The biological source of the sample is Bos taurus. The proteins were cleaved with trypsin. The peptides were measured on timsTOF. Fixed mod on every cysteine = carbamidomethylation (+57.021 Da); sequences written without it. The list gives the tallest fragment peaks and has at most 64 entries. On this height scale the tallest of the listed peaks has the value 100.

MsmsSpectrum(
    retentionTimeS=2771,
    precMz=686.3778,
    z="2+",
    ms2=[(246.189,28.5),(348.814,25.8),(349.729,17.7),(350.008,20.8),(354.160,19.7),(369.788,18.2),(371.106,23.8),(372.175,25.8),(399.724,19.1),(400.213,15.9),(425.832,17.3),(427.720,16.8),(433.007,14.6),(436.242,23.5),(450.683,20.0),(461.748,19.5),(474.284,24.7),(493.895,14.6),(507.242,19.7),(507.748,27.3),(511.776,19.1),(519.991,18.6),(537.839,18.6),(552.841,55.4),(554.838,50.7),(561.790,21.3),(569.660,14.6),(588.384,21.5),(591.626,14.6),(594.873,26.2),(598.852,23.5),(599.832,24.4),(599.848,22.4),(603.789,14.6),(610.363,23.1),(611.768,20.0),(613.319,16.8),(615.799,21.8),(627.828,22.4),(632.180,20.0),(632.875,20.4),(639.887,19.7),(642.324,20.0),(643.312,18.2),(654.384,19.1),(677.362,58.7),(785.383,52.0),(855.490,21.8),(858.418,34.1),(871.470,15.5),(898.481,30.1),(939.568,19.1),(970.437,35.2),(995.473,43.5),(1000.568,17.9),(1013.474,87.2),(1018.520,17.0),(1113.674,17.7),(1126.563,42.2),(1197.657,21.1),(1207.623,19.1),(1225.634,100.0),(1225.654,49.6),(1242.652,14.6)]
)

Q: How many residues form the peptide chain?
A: Residue count: 11.

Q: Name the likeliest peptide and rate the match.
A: EELQRELDLVK
Estimated probability: 0.99
Competing matches: nothing close

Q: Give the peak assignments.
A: y4 = 474.284, y8 = 1000.568, y9 = 1113.674, b3 = 372.175, b6 = 785.383, b8 = 1013.474, b8++ = 507.242, b9 = 1126.563, b10 = 1225.634, b10++ = 613.319, y7-NH3 = 855.490, y10-NH3 = 1225.654, b3-H2O = 354.160, b8-H2O = 995.473, b10-H2O = 1207.623, parent-H2O++ = 677.362

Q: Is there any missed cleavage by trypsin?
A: 1; cleavage was missed after R5.

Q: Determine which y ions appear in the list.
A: y4, y8 and y9.

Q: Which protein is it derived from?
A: Golgin B1 (GOLGB1, A0AAA9SMB5), residues 985 to 995.